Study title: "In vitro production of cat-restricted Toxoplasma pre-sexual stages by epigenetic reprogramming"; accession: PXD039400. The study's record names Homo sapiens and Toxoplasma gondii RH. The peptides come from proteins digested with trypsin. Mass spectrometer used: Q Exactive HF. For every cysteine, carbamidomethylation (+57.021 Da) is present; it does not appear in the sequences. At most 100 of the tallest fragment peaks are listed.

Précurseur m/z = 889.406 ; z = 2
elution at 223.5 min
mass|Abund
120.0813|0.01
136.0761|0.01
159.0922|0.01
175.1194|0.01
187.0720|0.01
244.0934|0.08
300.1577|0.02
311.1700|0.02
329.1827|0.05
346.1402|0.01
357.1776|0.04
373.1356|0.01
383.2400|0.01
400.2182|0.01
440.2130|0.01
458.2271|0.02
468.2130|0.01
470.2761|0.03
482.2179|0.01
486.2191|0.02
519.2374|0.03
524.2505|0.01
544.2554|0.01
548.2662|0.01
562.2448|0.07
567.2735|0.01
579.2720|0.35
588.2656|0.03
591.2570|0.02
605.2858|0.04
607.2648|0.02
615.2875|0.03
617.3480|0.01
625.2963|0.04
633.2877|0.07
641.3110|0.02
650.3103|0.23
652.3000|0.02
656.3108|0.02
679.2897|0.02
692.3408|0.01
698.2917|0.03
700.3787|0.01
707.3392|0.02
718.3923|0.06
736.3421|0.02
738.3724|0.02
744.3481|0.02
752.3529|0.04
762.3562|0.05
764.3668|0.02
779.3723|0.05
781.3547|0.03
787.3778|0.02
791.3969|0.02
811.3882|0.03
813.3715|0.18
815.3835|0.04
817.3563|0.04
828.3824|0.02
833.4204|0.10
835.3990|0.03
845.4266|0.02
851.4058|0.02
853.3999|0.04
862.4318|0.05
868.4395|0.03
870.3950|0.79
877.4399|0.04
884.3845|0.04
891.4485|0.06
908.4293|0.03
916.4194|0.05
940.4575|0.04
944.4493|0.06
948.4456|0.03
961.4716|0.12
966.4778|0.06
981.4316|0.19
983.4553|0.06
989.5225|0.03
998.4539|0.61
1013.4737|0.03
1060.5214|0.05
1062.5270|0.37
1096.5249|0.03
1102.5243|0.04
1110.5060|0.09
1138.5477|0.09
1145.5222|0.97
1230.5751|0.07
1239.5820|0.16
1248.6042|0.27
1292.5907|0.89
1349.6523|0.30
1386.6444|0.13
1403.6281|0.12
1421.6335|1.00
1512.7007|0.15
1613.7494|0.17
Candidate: DAGIEFFQGYAPFCR
How sure: 99%
Chemical formula: C82H112N20O23S; Neutral mass: 1776.797 Da; Residues the ladder does not order: D1-A2, F13-C14
Peak labels: 120.08 [immonium F], 136.08 [immonium Y], 175.12 [y1], 187.07 [b2], 244.09 [b3], 300.16 [int(GIE)], 329.18 [a4], 357.18 [b4], 458.23 [a5], 468.21 [b5-H2O], 482.22 [y3], 486.22 [b5], 562.24 [y4-NH3], 579.27 [y4], 633.29 [b6], 650.31 [y5], 813.37 [y6], 870.40 [y7], 981.43 [y8-NH3], 998.45 [y8], 1145.52 [y9], 1292.59 [y10], 1403.63 [y11-H2O], 1421.63 [y11]